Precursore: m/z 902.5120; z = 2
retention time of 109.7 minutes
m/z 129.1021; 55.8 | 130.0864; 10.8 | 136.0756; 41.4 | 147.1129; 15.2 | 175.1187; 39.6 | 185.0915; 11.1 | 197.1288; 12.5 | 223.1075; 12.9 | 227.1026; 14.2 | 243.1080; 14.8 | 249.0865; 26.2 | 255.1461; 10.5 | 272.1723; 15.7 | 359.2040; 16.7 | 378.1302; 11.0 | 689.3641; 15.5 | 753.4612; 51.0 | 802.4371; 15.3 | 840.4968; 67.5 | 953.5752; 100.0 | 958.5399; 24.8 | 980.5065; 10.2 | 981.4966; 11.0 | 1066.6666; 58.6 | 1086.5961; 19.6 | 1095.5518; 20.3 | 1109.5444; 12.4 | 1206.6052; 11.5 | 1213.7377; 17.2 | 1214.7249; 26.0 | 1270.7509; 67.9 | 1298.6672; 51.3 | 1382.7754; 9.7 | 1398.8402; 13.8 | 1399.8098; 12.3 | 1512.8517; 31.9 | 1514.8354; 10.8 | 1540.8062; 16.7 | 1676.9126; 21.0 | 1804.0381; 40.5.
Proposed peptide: KYNQGFILSPVVVSPR [confident]
Error: +2.8 ppm
Share of listed intensity explained: 54%
Bond coverage: 10 of 15
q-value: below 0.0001
Fragment annotation: y1 +R (175.1187) | y2 +P (272.1723) | y3 +S (359.2040) | y7 (753.4612) | y8 +S (840.4968) | y9 +L (953.5752) | y10 +I (1066.6666) | y11 +F (1213.7377) | y12 +G (1270.7509) | y14 +NQ (1512.8517) | y2-NH3 (255.1461) | b14-H2O (1514.8354) | internal-SP (185.0915) | internal-PV (197.1288) | internal-NQ (243.1080) | Imm-Y (136.0756)

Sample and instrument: The material is from Schistosoma mansoni. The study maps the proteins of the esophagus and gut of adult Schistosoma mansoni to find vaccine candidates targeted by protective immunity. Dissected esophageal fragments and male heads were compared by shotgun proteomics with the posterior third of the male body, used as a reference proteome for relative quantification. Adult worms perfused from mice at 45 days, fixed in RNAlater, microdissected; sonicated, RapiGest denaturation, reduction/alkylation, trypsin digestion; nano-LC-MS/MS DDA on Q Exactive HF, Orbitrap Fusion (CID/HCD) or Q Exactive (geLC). Conditions of this sample: material: male head; time: adult, 45 days after mouse infection; sex: male. Enzymatic digestion was performed using trypsin.